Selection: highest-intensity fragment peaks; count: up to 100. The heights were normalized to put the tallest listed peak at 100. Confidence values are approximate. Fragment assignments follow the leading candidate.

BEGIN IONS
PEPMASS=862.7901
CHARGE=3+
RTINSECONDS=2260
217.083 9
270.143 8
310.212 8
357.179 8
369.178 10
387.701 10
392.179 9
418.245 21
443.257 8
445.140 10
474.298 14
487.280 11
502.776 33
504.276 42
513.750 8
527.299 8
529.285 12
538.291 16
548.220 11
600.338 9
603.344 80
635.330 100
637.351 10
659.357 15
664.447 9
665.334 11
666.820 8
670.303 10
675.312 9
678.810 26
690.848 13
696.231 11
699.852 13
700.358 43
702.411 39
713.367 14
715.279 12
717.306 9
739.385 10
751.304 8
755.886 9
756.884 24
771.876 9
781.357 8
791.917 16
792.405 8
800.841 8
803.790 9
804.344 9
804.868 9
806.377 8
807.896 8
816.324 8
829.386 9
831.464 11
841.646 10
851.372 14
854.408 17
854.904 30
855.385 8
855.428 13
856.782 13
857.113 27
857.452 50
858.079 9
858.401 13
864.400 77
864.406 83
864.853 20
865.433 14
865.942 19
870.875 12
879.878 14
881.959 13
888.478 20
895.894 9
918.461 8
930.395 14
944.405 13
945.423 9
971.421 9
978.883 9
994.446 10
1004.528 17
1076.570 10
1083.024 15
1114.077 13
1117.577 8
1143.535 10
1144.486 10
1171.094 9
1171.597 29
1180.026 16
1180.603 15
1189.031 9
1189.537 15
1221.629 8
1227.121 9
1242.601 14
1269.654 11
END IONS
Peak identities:
474.298	y4
637.351	y5
1269.654	y11
635.330	y11^2+
699.852	y12^2+
791.917	y14^2+
865.433	y15^2+
1004.528	b9
502.776	b9^2+
538.291	b10^2+
659.357	b12^2+
1171.094	b21^2+
690.848	y12-H2O^2+
1171.597	y21-NH3^2+
529.285	b10-H2O^2+
755.886	b14-H2O^2+
881.959	b16-NH3^2+
856.782	p-H2O^3+
857.113	p-NH3^3+
392.179	YLD internal
857.452	p-NH3^3+ M+1
865.942	y15^2+ M+1
First choice: KVQLSDSVFAIEPNNHAVYLDVK
How sure: high
Molecular formula: C117H184N30O36; Theoretical neutral mass: 2585.3490 Da; Error: -0.2 ppm; Intensity explained: 28%; Bonds covered: 8 of 22; Measured neutral mass: 2585.348 Da; Stretches of unproven order: K1-V8, P13-V18, L20-D21, V22-K23
Looks chimeric with: VLNTWHEDFVDEDTGEVVSIER (3+, m/z 863.74): y4 504.276, y5 603.344, y6 702.411, y8 888.478

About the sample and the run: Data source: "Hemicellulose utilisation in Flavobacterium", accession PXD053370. The material is from Flavobacterium sp. F52. Sample conditions: strain: DSM2064 (UW101); material: whole cells; medium: minimal A medium with xyloglucan. Protein digestion was performed with trypsin. Run on Orbitrap Fusion.